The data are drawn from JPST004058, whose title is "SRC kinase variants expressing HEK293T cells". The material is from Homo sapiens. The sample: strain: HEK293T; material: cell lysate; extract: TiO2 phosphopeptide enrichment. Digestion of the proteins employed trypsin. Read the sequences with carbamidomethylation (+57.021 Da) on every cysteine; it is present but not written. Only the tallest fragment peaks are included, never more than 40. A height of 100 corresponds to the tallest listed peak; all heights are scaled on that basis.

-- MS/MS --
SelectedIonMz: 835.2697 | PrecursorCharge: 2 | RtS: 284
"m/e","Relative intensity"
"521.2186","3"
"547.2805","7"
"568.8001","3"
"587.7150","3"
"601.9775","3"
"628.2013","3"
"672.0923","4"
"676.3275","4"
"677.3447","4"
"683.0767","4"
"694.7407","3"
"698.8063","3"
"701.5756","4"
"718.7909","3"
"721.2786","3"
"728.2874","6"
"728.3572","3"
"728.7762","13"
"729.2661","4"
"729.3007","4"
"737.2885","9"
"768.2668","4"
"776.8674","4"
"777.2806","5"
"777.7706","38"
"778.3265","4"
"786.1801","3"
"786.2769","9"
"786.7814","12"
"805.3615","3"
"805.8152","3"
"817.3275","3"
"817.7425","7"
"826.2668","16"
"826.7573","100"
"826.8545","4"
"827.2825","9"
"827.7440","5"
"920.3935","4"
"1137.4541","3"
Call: QGDDS(+79.97)S(+79.97)DEEDKER
Confidence: 90%
Theoretical neutral mass: 1668.5190 Da; Matched intensity: 47%
Labelled peaks:
y4	547.2805
y5	676.3275
parent-98(2+)	786.2769
parent-98(2+) iso1	786.7814
y6	805.3615
parent-18(2+)	826.2668
parent-17(2+)	826.7573
y7	920.3935